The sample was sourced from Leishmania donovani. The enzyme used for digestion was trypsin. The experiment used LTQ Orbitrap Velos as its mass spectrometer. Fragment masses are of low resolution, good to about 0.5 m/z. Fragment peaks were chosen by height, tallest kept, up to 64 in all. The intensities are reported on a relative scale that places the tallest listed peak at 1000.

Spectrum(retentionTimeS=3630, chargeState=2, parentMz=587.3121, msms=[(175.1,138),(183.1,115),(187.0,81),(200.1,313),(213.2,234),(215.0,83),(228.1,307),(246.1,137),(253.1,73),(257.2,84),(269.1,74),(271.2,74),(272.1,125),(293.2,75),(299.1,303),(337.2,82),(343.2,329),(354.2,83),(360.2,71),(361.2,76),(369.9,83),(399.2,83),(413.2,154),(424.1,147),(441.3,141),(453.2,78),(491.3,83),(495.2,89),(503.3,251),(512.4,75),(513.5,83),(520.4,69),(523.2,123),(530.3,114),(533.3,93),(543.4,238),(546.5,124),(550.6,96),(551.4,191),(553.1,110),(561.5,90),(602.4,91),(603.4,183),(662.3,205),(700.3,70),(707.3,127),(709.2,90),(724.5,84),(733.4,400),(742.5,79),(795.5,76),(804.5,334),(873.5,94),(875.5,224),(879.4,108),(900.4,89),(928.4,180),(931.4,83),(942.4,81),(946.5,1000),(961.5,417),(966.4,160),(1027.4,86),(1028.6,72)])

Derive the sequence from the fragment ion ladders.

Precursor m/z 587.3121 at 2+ works out to 1172.610 Da neutral mass.

y ions: C-terminus first, starting mass water plus a proton (19.018):
y2 246.1: +227.1 = a mass that would fit A + R, or K/Q + V, or L/I + N
y3 361.2: +115.1 = D
y(n) 662.3: +301.1 = a mass that would fit D + W
y(n) 733.4: +71.1 = A
y(n) 804.5: +71.1 = A
y(n) 875.5: +71.0 = A
y(n) 946.5: +71.0 = A
Mass difference, last y ion to MH+: 227.1 = a mass that would fit A + R, or K/Q + V, or L/I + N

b ions: N-terminus first, starting mass one proton (1.007):
b2 228.1: +227.1 = a mass that would fit A + R, or K/Q + V, or L/I + N
b3 299.1: +71.0 = A
b5 441.3: +142.2 = a gap consistent with A + A
b6 512.4: +71.1 = A
b8 742.5: +230.1 = a mass that would fit D + D, or E + T, or M + V
b(n) 928.4: +185.9 = a mass that would fit W, or A + D, or E + G, or S + V
b(n) 1027.4: +99.0 = V
Difference between MH+ less water and the last b ion: 128.2 = K/Q

The complement of y 361.2 lies 70.9 from b 742.5: A

Putting the steps together: (227.1 Da)AAAA(230.1 Da)ADV(K/Q). This is not a full sequence.

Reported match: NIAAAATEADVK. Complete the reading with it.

227.1: NI, 227.127 by calculation
230.1: TE, 230.090 by calculation
Total: 1172.604 Da calculated, 1172.610 Da from the precursor.

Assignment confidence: 99%
Matched peaks:
- 946.5: y10
- 733.4: y7
- 804.5: y8
- 200.1: a2
- 228.1: b2
- 299.1: b3
- 875.5: y9
- 662.3: y6
- 928.4: b10
- 413.2: a5
- 424.1: b5-NH3
- 441.3: b5
- 246.1: y2
- 530.3: y11 2+
- 900.4: a10
- 495.2: b6-NH3
- 1027.4: b11
- 742.5: b8
- 795.5: b9-H2O
- 361.2: y3
- 512.4: b6
- 271.2: a3
- 1028.6: b11 isotope